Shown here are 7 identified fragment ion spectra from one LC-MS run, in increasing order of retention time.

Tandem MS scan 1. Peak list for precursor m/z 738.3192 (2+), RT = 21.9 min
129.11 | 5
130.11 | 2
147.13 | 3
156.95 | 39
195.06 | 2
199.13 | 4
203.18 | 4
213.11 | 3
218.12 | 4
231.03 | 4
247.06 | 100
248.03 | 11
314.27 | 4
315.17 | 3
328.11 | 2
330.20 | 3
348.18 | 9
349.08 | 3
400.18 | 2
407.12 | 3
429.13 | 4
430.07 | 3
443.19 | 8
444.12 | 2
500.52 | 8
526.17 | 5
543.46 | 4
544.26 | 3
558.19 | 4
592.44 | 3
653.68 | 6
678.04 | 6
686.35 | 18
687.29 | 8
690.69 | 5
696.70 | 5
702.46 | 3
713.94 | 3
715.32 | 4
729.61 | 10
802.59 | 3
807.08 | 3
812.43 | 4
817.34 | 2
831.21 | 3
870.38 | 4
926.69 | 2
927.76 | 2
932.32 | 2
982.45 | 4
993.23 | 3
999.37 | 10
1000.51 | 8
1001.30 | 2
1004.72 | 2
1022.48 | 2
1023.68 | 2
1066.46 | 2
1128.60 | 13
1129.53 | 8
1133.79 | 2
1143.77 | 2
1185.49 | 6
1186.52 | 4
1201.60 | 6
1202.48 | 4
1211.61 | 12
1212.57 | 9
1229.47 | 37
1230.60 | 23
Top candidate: KGQEGGEPSEETPM
How sure: 99%
Modified residues: none; Calculated mass: 1474.6246 Da; Precursor mass error: -0.5 ppm; Intensity explained: 57%
Fragment annotation: y2 = 247.06 | b3 = 314.27 | y3-H2O = 330.20 | y3 = 348.18 | b4 = 443.19 | b4 isotope = 444.12 | b10 2+ or b5 = 500.52 | b7 = 686.35 | b7 isotope = 687.29 | parent-H2O 2+ = 729.61 | b9 = 870.38 | b10-NH3 = 982.45 | b10 = 999.37 | b10 isotope = 1000.51 | b11 = 1128.60 | b11 isotope = 1129.53 | b12-H2O = 1211.61 | b12 = 1229.47 | b12 isotope = 1230.60

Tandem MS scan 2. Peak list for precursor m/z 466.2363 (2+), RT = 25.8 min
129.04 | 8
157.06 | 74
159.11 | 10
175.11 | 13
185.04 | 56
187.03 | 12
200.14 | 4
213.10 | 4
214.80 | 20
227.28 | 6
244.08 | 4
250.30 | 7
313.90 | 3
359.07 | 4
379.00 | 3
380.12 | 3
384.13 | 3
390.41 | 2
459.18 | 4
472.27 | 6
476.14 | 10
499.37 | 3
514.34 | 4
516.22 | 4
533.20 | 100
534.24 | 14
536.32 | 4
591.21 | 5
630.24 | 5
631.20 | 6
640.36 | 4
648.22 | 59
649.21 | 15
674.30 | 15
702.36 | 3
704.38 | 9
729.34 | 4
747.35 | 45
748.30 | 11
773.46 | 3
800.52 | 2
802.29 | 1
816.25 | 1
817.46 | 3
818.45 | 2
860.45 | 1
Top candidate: ALVDGPCTR
How sure: 99%
Modified residues: none; Calculated mass: 930.4593 Da; Precursor mass error: -1.3 ppm; Intensity explained: 73%
Fragment annotation: a2 = 157.06 | y1 = 175.11 | b2 = 185.04 | y3 = 379.00 | y4-NH3 = 459.18 | y4 = 476.14 | y5-NH3 = 516.22 | y5 = 533.20 | y5 isotope = 534.24 | y6-H2O = 630.24 | y6-NH3 = 631.20 | y6 = 648.22 | y6 isotope = 649.21 | y7 = 747.35 | y7 isotope = 748.30 | y8 = 860.45

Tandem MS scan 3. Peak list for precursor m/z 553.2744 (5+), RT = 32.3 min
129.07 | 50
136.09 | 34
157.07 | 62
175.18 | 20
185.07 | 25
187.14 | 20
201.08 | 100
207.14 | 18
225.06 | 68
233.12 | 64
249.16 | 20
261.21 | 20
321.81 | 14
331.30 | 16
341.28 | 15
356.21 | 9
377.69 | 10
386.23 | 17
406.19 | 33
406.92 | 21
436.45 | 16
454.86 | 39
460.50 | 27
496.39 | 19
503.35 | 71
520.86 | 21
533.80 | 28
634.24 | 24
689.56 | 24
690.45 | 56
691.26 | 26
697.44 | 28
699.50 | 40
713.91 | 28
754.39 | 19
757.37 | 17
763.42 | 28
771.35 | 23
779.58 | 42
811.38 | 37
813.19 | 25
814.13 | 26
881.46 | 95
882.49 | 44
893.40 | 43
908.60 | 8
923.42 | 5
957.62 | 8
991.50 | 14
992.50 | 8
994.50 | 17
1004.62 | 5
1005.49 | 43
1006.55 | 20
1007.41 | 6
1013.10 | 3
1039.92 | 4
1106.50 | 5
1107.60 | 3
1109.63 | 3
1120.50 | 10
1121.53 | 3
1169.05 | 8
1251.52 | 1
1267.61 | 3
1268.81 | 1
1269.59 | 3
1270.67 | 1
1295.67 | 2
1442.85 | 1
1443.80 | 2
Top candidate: DLPSSRPGTAGPTGAQYTPHSHQFPR
How sure: 99%
Modified residues: none; Calculated mass: 2761.3321 Da; Precursor mass error: +1.3 ppm; Intensity explained: 41%
Fragment annotation: Imm-Y = 136.09 | y1-H2O = 157.07 | y1 = 175.18 | a2 = 201.08 | b4 2+ = 207.14 | y6 2+ = 386.23 | b8 2+ = 406.19 | y7 2+ = 454.86 | y8 2+ or y13-H2O 3+ = 503.35 | y11 2+ = 699.50 | y6-NH3 or y13-H2O 2+ = 754.39 | y13 2+ = 763.42 | y6 = 771.35 | y23 3+ = 813.19 | y14 2+ = 814.13 | b9-H2O = 893.40 | y7 = 908.60 | y8 = 1005.49 | y8 isotope = 1006.55 | b21 2+ = 1039.92 | y9 = 1106.50 | y9 isotope = 1107.60 | y24 2+ = 1267.61 | y10 = 1269.59 | y10 isotope = 1270.67

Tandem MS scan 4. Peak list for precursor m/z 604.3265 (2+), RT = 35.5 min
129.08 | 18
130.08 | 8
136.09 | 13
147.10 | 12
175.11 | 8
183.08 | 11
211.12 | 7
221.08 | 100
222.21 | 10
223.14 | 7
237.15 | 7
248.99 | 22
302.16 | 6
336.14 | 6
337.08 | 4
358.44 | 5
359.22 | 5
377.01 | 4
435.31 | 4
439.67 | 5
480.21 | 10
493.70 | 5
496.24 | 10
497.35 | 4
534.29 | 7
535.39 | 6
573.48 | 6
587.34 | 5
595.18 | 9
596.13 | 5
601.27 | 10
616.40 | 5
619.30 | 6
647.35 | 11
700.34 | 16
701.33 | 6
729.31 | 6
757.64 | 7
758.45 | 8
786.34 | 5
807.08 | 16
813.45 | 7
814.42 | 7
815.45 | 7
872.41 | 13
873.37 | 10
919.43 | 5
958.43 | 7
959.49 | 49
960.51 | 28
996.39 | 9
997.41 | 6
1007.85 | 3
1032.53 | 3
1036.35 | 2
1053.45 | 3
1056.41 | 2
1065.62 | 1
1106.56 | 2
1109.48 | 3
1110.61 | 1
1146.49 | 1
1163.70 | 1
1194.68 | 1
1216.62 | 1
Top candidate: TFSGGYVHVLK
How sure: 99%
Modified residues: none; Calculated mass: 1206.6397 Da; Precursor mass error: -1.0 ppm; Intensity explained: 51%
Fragment annotation: y1-H2O = 129.08 | Imm-Y = 136.09 | y1 = 147.10 | a2 = 221.08 | b2 = 248.99 | b3 = 336.14 | y3 = 359.22 | y9 2+ = 480.21 | y4 = 496.24 | y4 isotope = 497.35 | y6 = 758.45 | y7 = 815.45 | y8 = 872.41 | y9 = 959.49 | y9 isotope = 960.51 | y10 = 1106.56

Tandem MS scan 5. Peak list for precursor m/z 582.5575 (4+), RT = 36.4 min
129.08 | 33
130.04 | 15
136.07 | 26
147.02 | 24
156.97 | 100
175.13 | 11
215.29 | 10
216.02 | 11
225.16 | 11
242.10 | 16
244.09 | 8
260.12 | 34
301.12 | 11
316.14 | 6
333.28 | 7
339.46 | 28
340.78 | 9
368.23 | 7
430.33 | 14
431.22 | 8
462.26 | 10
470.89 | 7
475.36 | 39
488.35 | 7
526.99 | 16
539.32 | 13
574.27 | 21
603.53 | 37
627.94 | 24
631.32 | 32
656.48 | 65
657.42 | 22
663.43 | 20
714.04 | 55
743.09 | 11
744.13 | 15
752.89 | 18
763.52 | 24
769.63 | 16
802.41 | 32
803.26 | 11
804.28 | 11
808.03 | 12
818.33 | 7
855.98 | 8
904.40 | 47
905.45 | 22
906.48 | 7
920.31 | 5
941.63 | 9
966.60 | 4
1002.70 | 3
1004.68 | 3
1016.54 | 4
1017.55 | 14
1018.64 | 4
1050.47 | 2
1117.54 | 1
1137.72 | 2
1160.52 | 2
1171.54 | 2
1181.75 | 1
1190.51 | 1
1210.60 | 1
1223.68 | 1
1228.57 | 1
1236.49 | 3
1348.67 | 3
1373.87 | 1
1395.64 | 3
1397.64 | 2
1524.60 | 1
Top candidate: KSFVGPGEVDGPGRVVQTSPSAR
How sure: 99%
Modified residues: none; Calculated mass: 2326.2030 Da; Precursor mass error: -0.9 ppm; Intensity explained: 38%
Fragment annotation: y1-H2O = 156.97 | y1 = 175.13 | b2 = 216.02 | b5 2+ = 260.12 | y3-NH3 = 316.14 | y3 = 333.28 | y4 = 430.33 | b4 = 462.26 | y12 2+ = 627.94 | y13 2+ = 656.48 | y14 2+ = 714.04 | y15 2+ = 763.52 | b8 = 802.41 | b8 isotope = 803.26 | b10 = 1016.54

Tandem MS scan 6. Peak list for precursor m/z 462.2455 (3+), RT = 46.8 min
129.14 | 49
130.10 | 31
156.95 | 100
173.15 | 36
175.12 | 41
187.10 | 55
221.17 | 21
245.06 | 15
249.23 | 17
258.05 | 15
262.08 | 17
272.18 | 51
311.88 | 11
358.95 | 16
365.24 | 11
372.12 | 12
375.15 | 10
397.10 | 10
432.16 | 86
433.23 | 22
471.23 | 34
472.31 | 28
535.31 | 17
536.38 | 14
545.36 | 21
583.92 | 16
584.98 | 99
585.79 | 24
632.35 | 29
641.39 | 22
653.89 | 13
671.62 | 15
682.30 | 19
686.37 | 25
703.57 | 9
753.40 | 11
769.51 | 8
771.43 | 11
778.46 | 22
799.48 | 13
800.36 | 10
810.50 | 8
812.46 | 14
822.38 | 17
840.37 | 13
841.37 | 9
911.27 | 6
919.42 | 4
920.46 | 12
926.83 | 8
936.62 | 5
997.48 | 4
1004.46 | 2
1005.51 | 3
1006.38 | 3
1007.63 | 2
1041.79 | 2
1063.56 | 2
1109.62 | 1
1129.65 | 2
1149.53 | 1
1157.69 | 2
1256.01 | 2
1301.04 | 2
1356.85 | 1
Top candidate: KAYDGFASIGISR
How sure: 99%
Modified residues: none; Calculated mass: 1383.7147 Da; Precursor mass error: +0.0 ppm; Intensity explained: 28%
Fragment annotation: y1 = 175.12 | y2-NH3 = 245.06 | y2 = 262.08 | y3 = 375.15 | y4 = 432.16 | y4 isotope = 433.23 | b5 = 535.31 | y5 = 545.36 | y6 = 632.35 | b6 = 682.30 | y7-NH3 = 686.37 | b7 = 753.40 | b8-H2O = 822.38 | b8 = 840.37 | y10-NH3 = 1005.51

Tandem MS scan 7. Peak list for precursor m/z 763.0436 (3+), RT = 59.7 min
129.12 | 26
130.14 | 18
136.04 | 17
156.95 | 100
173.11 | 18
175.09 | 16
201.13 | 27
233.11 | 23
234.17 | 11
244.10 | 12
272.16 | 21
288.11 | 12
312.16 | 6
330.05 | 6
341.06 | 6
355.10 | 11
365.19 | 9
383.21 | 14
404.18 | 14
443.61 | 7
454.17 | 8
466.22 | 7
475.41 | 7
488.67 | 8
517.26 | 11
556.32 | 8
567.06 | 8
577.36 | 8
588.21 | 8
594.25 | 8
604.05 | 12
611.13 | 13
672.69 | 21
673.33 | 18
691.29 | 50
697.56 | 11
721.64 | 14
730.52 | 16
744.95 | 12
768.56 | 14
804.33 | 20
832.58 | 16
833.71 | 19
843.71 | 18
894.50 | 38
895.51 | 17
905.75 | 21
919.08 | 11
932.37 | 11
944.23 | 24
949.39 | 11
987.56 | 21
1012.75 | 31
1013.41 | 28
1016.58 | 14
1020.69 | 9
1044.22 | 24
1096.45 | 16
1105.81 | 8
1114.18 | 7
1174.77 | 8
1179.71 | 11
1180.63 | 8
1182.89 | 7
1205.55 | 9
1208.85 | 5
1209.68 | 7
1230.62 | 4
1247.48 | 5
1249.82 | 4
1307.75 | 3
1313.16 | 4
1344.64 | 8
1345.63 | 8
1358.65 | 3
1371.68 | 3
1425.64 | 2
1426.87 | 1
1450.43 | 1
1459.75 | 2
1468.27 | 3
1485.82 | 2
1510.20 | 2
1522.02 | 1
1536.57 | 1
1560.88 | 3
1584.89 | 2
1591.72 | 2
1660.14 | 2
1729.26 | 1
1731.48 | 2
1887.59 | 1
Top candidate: ESPSVLNTDPDAEKPRFASNL
How sure: 99%
Modified residues: none; Calculated mass: 2286.1128 Da; Precursor mass error: -1.7 ppm; Intensity explained: 29%
Fragment annotation: b4 2+ = 201.13 | b4-H2O = 383.21 | y4 = 404.18 | y10 2+ = 567.06 | y12 2+ = 672.69 | y19 3+ = 691.29 | y13 2+ = 730.52 | y7 = 804.33 | y16 2+ = 894.50 | y8 = 932.37 | y17 2+ = 944.23 | y18 2+ = 987.56 | b19-H2O 2+ = 1012.75 | y11-NH3 = 1230.62 | y11 = 1247.48 | y12 = 1344.64 | y12 isotope = 1345.63 | y13 = 1459.75 | y14 = 1560.88

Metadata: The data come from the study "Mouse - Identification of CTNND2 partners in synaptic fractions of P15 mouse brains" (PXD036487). The analysed material came from Mus musculus. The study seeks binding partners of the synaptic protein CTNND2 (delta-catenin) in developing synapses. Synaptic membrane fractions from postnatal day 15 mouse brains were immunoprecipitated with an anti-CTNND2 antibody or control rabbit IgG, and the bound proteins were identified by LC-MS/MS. Conditions of this sample: strain: Swiss; material: brain synaptic membrane fraction; time: postnatal day 15. Protease: trypsin. MS/MS on Orbitrap Fusion, fragmentation by HCD. Low-resolution MS/MS; allow 0.5 m/z on fragment masses.